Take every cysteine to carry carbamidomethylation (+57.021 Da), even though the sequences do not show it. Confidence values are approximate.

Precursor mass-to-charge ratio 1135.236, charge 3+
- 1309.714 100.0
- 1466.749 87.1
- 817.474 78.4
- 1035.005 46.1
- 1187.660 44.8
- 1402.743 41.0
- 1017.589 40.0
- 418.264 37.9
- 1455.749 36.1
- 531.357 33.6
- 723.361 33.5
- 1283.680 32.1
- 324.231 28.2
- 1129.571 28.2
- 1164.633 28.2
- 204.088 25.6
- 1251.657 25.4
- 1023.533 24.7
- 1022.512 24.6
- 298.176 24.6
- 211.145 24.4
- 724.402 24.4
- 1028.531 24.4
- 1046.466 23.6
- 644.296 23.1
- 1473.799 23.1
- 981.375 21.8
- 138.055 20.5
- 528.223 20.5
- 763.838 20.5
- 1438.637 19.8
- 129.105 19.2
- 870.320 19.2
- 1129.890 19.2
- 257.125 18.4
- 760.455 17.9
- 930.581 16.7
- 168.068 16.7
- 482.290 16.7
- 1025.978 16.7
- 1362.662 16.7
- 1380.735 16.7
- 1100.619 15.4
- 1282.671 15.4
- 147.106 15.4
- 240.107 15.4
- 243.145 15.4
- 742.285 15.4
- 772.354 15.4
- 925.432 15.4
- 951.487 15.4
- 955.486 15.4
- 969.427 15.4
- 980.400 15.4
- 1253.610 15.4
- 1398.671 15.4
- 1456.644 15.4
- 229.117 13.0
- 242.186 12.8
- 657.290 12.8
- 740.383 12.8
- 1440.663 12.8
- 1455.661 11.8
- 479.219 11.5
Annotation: y4 = 418.264; y5 = 531.357; y7 = 760.455; y8 = 817.474; y10 = 1017.589; y11 = 1164.633; y12 = 1251.657; y14 = 1466.749; b2 = 257.125; b7 = 870.320; b12 = 1456.644; b13 2+ = 772.354; y2-H2O = 242.186; y12-CH4SO = 1187.660; y14-CH4SO = 1402.743; b8-H2O = 980.400; b8-NH3 = 981.375; b12-H2O = 1438.637; b13-NH3 2+ = 763.838; b16-NH3 2+ = 925.432; p-NH3 3+ = 1129.571; internal ISP = 298.176
Top candidate: QQCDNSHKTPFISPLLASQSM(ox)SIGTQIGTLK
Match probability: 90%
PTMs: oxidation on M21
Chemical formula: C145H239N41O49S2
Matched intensity: 42%
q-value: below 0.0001

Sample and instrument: The origin of the sample is Sus scrofa domesticus. Sperm pellets extracted in urea/thiourea/CHAPS buffer, cleaned by 1D SDS-PAGE, in-gel trypsin digestion; nanoLC C18 180 min gradient on TripleTOF 5600, data-dependent acquisition for the spectral library and SWATH for quantification. Sample details: material: spermatozoa. Digested with trypsin. The measurements were made on TripleTOF 5600.